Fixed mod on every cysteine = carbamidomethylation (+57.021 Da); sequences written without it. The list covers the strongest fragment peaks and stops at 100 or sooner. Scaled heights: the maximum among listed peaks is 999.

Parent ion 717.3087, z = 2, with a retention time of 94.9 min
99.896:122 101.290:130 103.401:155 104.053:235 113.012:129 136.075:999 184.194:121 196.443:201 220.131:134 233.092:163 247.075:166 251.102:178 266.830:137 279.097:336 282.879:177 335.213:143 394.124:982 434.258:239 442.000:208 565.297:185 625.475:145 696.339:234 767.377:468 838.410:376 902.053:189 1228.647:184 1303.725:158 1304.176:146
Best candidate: YDDMAAAMMSVTK
How sure: 0.99
Mods: none | Formula: C59H96N14O21S3 | Calculated mass: 1432.6037 Da | Precursor error: -0.6 ppm | Explained intensity: 62% | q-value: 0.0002 | Protein's organism: Sparus aurata | Stretches of unproven order: Y1-D2, M4-A5, S10-K13
What each peak is: y(4) = 434.258, y(5) = 565.297, y(6) = 696.339, y(7) = 767.377, y(8) = 838.410, b(2) = 279.097, b(3) = 394.124, a(2) = 251.102, internal DM = 247.075, imm. M = 104.053, imm. Y = 136.075

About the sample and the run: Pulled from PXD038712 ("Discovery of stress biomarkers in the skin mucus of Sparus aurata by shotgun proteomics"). Biological source: Sparus aurata. Sample details: material: skin mucus; treatment: hypoxia. Digest: trypsin. Spectra were acquired on Q Exactive.